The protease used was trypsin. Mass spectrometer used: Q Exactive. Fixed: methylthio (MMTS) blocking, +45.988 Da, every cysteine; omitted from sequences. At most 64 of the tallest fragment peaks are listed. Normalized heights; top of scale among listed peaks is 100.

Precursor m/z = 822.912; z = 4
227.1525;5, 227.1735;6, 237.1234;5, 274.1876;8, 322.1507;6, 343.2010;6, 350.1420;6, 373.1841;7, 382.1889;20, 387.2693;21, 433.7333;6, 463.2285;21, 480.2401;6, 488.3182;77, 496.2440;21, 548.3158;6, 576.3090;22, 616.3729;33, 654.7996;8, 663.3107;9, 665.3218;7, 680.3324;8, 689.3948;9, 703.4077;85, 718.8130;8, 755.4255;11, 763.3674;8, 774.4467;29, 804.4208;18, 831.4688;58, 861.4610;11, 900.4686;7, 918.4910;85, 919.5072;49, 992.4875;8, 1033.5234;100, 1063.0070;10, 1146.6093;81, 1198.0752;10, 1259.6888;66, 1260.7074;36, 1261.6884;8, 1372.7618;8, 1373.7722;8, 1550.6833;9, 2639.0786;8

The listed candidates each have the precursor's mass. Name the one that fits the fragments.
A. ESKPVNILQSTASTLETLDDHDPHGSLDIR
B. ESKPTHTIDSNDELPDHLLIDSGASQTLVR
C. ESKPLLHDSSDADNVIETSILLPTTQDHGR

Answer: B, ESKPTHTIDSNDELPDHLLIDSGASQTLVR. Matches among the b and y ions: 2 for A, 17 for B and 1 for C.

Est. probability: 0.99
Ions assigned: 227.1735 (internal LL), 274.1876 (y2), 343.2010 (y6-H2O 2+), 350.1420 (internal PDH), 382.1889 (b7-H2O 2+), 387.2693 (y3), 463.2285 (internal LPDH), 488.3182 (y4), 496.2440 (b9-H2O 2+), 576.3090 (internal PDHLL), 616.3729 (y5), 663.3107 (b12 2+), 665.3218 (internal PTHTID), 680.3324 (b6), 689.3948 (internal PDHLLI), 703.4077 (y6), 718.8130 (b13-H2O 2+), 755.4255 (y14 2+), 763.3674 (b7-H2O), 774.4467 (y7), 804.4208 (y15-NH3 2+), 831.4688 (y8), 861.4610 (y16 2+), 918.4910 (y9), 1033.5234 (y10), 1063.0070 (b19-H2O 2+), 1146.6093 (y11), 1198.0752 (y22 2+), 1259.6888 (y12), 1372.7618 (y13), 1373.7722 (y13 isotope), 1550.6833 (b14-NH3)